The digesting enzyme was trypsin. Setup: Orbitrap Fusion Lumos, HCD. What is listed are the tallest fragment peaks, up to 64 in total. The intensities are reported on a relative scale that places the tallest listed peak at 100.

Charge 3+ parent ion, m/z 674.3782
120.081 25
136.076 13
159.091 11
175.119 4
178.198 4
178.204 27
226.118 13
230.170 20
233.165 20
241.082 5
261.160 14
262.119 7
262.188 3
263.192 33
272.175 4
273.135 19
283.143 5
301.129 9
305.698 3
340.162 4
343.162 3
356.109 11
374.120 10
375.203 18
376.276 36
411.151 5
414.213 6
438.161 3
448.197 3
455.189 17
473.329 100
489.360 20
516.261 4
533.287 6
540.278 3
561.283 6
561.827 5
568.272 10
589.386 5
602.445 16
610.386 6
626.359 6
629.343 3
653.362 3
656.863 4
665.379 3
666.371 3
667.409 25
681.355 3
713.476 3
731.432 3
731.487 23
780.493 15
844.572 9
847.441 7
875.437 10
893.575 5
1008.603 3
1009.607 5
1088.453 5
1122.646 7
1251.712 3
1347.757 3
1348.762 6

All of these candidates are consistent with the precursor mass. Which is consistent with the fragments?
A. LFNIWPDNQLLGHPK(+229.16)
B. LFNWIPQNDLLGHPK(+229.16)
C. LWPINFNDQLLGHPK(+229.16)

Final answer: B, LFNWIPQNDLLGHPK(+229.16). b and y ions with a match: 10 for A, 14 for B and 7 for C.

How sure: confident, 99%
Matched peaks:
y2: 473.329
y1: 376.276
y4: 667.409
imm. F: 120.081
a2: 233.165
intact tag: 230.170
int. NW-CO: 273.135
b3: 375.203
int. PQND: 455.189
y5: 780.493
b2: 261.160
int. PQ: 226.118
imm. W: 159.091
int. PQNDL: 568.272
int. NW: 301.129
int. FN: 262.119
y8: 1122.646
y3: 610.386
int. NWI: 414.213
b4: 561.283
a4: 533.287
y8++: 561.827
y6: 893.575
int. PQN: 340.162
int. FNW: 448.197
y7: 1008.603
int. PQNDLL: 681.355
y10: 1347.757
int. NDL: 343.162
y10-H2O++: 665.379
y3++: 305.698